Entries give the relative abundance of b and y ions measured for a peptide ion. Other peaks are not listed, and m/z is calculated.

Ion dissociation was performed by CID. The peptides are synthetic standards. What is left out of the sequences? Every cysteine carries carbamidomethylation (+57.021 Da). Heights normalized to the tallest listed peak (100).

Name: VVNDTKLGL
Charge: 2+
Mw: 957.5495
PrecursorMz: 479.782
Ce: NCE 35
peak_list:
  - [189.123, 2, "y2"]
  - [199.144, 29, "b2"]
  - [302.207, 2, "y3"]
  - [313.187, 5, "b3"]
  - [380.714, 8, "y7++"]
  - [428.214, 9, "b4"]
  - [430.302, 10, "y4"]
  - [529.262, 3, "b5"]
  - [531.350, 10, "y5"]
  - [646.377, 12, "y6"]
  - [657.357, 3, "b6"]
  - [760.420, 100, "y7"]
  - [770.441, 5, "b7"]
  - [827.462, 2, "b8"]
  - [859.488, 2, "y8"]

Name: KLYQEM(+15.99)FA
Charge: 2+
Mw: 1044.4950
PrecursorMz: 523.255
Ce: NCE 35
peak_list:
  - [237.123, 39, "y2"]
  - [242.186, 10, "b2"]
  - [267.158, 2, "b4++"]
  - [384.159, 16, "y3"]
  - [405.250, 54, "b3"]
  - [478.731, 100, "b7++"]
  - [513.201, 17, "y4"]
  - [533.308, 13, "b4"]
  - [641.260, 18, "y5"]
  - [662.351, 17, "b5"]
  - [804.323, 22, "y6"]
  - [809.386, 95, "b6"]
  - [917.407, 2, "y7"]
  - [956.455, 16, "b7"]

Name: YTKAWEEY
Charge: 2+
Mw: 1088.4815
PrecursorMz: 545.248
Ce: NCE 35
peak_list:
  - [182.081, 55, "y1"]
  - [265.118, 18, "b2"]
  - [311.124, 11, "y2"]
  - [390.190, 4, "b6++"]
  - [393.213, 7, "b3"]
  - [413.193, 2, "y6++"]
  - [440.166, 30, "y3"]
  - [454.711, 73, "b7++"]
  - [463.716, 25, "y7++"]
  - [464.250, 16, "b4"]
  - [626.246, 9, "y4"]
  - [650.330, 25, "b5"]
  - [697.283, 8, "y5"]
  - [779.372, 41, "b6"]
  - [825.378, 50, "y6"]
  - [908.415, 100, "b7"]
  - [926.425, 8, "y7"]

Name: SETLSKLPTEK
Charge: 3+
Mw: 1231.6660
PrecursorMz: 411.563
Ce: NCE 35
peak_list:
  - [189.105, 11, "y3++"]
  - [217.082, 23, "b2"]
  - [237.632, 9, "y4++"]
  - [294.174, 4, "y5++"]
  - [318.130, 3, "b3"]
  - [323.674, 4, "b6++"]
  - [358.221, 3, "y6++"]
  - [377.203, 2, "y3"]
  - [380.216, 10, "b7++"]
  - [401.737, 11, "y7++"]
  - [431.214, 1, "b4"]
  - [458.279, 20, "y8++"]
  - [474.256, 27, "y4"]
  - [508.803, 100, "y9++"]
  - [518.246, 2, "b5"]
  - [543.787, 2, "b10++"]
  - [573.324, 6, "y10++"]
  - [587.340, 3, "y5"]
  - [646.341, 5, "b6"]
  - [759.425, 3, "b7"]
  - [802.467, 1, "y7"]